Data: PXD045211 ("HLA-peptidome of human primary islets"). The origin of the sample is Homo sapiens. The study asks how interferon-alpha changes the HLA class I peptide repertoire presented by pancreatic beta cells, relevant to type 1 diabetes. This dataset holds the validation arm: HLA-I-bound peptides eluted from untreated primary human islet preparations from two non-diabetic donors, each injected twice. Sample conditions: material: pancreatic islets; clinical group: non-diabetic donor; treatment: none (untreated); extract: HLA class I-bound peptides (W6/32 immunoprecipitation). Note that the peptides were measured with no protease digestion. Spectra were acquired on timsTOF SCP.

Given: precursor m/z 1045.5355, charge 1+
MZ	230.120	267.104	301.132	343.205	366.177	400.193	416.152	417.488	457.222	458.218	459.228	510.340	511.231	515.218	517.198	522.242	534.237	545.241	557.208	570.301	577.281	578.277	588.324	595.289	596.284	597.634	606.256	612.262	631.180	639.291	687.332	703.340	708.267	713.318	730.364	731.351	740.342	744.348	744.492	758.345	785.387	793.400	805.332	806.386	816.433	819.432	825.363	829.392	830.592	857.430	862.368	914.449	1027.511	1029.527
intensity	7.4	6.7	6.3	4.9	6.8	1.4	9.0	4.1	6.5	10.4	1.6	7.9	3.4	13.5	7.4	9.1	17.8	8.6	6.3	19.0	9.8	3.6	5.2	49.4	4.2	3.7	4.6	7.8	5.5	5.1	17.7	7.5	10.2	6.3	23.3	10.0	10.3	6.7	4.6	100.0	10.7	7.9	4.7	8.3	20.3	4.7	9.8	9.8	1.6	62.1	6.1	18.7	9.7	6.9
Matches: {"TQIDHYVGI": "99%"}
Elemental formula: C47H72N12O15 | Share of listed intensity explained: 58% | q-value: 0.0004 | From protein: Reticulon-3 (RTN3, O95197) | Position in protein: 999-1007 | Organism: Homo sapiens | Observed mass: 1044.528 Da | Order not fixed by the main ion series: T1-Q2
Labelled peaks: 230.120: b2+, 301.132: internal HY, 343.205: b3+, 366.177: internal IDH, 457.222: internal HYVG, 458.218: b4+, 459.228: b4+ M+1, 577.281: b5-H2O+, 578.277: b5-NH3+, 588.324: y5+, 595.289: b5+, 596.284: b5+ M+1, 703.340: y6+, 730.364: a6+, 740.342: b6-H2O+, 758.345: b6+, 816.433: y7+, 857.430: b7+, 914.449: b8+, 1027.511: precursor-H2O+